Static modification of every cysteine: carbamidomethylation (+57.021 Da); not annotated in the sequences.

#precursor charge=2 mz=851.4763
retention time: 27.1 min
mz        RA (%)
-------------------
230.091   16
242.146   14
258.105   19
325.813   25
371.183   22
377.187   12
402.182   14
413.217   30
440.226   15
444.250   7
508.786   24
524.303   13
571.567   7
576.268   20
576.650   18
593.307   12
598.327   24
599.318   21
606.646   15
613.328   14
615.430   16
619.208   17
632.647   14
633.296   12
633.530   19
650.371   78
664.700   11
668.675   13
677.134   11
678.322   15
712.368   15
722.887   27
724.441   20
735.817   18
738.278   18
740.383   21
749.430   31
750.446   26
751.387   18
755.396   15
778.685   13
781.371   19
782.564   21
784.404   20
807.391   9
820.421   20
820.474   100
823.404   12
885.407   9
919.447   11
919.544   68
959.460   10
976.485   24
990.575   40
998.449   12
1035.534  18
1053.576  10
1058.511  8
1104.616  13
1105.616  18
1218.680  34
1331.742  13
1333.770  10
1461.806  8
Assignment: LQELNNAVAVSTLTTK (confident)
Mods: none; Molecular formula: C73H128N20O26; Theoretical neutral mass: 1700.9309 Da; Error: +4.2 ppm; Bonds covered: 9 of 15; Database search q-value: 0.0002; Observed mass: 1700.938 Da; Order taken from the database: L1-Q2, S11-K16
Annotation: y8 = 820.474 | y6 = 650.371 | y9 = 919.544 | y10 = 990.575 | y12 = 1218.680 | y7 = 749.430 | b5 = 598.327 | b10-17 = 1035.534 | b6 = 712.368 | b2 = 242.146 | y13 = 1331.742 | y11 = 1104.616

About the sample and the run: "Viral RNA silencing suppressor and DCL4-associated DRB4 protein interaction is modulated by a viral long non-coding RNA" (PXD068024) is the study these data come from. The sample was obtained from Nicotiana benthamiana. The sample: material: leaf; treatment: TurboID-EYFP-p14 (bait); extract: streptavidin enrichment of biotinylated proteins; dose: 200 µM biotin; time: 40 h post-infiltration plus 6 h biotin; method: timsTOF Pro 2, DDA. The peptides result from digestion with trypsin.